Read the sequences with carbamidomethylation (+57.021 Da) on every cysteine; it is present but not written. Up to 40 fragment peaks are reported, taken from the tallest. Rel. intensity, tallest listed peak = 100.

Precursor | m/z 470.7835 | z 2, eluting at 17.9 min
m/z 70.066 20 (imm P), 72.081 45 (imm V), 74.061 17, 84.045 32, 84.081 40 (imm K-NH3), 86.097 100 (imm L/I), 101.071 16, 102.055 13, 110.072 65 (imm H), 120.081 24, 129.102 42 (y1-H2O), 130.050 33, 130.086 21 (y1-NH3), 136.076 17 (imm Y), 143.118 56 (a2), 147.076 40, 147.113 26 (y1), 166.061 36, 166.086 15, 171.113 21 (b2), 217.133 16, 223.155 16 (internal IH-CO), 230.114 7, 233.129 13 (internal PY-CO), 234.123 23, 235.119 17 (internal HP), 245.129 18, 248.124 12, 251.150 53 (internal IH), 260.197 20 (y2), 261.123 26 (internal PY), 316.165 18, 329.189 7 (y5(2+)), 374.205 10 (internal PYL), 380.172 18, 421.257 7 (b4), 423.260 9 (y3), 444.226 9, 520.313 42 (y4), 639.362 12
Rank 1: AVIHPYLK
Confidence in the match: high, 99%
Precursor error: -1.8 ppm; Cleavages seen: 6 of 7; Observed mass: 939.552 Da

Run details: The origin of the sample is Plasmodium falciparum 3D7. Sample conditions: genotype: episomal PfRbx1-myc expression; treatment: Myc-Trap immunoprecipitation; extract: anti-Myc immunoprecipitate eluate. Digestion of the proteins employed trypsin. The peptide ions were fragmented by HCD; the mass spectrometer was Q Exactive HF.